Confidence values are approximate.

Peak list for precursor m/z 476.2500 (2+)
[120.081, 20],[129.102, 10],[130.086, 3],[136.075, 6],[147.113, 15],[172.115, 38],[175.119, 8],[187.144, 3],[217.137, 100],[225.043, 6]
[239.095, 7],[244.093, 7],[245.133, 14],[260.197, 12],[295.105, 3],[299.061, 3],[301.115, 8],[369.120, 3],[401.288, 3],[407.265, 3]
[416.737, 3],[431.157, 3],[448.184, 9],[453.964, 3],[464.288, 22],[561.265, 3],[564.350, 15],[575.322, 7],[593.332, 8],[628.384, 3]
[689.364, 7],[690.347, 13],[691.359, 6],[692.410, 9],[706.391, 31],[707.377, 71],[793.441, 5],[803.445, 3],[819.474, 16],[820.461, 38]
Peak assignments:
m/z 217.137: a2
m/z 707.377: y6
m/z 820.461: y7
m/z 464.288: y4
m/z 120.081: immonium F
m/z 147.113: y1
m/z 245.133: b2
m/z 690.347: y6-NH3
m/z 260.197: y2
m/z 129.102: y1-H2O
m/z 448.184: internal-NQ(+0.98)GF
m/z 301.115: internal-NQ(+0.98)G
m/z 593.332: y5
m/z 244.093: internal-NQ(+0.98)
m/z 130.086: y1-NH3
m/z 407.265: y3
Top candidate: MLNQ(+0.98)GFLK
How sure: very likely, 90%
Other possibilities: none found
Elemental formula: C43H70N10O12S
Explained intensity: 64%
Species: Homo sapiens
Neutral mass: 950.485 Da
Stretches of unproven order: none

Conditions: The biological source of the sample is Homo sapiens. Digestion: trypsin. Method used for fragmentation: HCD.